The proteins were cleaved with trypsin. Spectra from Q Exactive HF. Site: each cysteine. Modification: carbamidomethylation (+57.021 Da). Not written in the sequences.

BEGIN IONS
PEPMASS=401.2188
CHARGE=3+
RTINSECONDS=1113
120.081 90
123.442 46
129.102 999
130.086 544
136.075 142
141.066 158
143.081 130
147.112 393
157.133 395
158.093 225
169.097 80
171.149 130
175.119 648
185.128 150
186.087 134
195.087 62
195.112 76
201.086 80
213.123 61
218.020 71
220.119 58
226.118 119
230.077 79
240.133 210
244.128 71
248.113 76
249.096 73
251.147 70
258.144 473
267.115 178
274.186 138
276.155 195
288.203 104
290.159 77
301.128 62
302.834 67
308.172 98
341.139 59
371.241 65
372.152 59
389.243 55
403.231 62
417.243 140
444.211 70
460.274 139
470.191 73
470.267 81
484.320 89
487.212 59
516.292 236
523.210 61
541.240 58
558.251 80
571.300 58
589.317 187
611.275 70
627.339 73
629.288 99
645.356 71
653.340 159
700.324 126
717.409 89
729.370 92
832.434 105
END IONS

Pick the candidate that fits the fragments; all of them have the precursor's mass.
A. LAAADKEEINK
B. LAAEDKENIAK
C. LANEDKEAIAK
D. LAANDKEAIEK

LAANDKEAIEK (D).

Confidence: 99%
Interpreted peaks:
129.102 → y1-H2O
130.086 → y1-NH3
147.112 → y1
157.133 → a2
185.128 → b2
258.144 → y2-H2O
276.155 → y2
372.152 → internal-AAND
389.243 → y3
460.274 → y4
487.212 → internal-NDKE
571.300 → y5-H2O
589.317 → y5
717.409 → y6
832.434 → y7